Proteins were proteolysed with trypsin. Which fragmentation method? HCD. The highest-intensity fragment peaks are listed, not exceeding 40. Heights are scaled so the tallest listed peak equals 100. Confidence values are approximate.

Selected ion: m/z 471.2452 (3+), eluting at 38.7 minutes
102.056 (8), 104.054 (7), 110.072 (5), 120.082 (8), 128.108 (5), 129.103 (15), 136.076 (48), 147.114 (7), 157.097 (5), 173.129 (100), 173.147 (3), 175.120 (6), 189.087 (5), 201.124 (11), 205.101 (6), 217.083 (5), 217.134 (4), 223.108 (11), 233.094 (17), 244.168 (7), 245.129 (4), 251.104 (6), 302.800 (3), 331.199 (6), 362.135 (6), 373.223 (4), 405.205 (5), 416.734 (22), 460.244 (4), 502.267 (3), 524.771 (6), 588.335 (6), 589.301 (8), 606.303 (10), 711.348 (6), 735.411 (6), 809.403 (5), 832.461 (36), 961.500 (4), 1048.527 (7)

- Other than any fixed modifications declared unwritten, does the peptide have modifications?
  No reportable modification.

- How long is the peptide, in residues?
  Peptide length = 12 residues.

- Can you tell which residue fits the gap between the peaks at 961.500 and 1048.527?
  Between the peaks lies a gap of 87.027, matching serine (S), for which the residue mass is 87.032.

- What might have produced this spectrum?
  SLYSEPFKESPK
Probability: 99%
Alternative assignments: none in contention

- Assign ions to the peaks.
  147.114: y1
244.168: y2
331.199: y3
460.244: y4
588.335: y5
735.411: y6
832.461: y7
416.734: y7++
961.500: y8
1048.527: y9
524.771: y9++
606.303: y10++
201.124: b2
129.103: y1-H2O
157.097: y3-H2O++
173.129: a2
189.087: int SE-CO
217.083: int SE
217.134: int PF-CO
223.108: int YS-CO
233.094: int YS-H2O
245.129: int PF
251.104: int YS
373.223: int PFK
502.267: int EPFK
589.301: int PFKES
102.056: E immonium
120.082: F immonium
136.076: Y immonium

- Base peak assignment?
  The ion observed at m/z 173.129 is a2. It represents the first 2 residues (SL), charge 1+, minus CO.

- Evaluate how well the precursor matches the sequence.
  Theory gives m/z 471.2416; the error is then +7.6 ppm.

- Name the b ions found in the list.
  b2.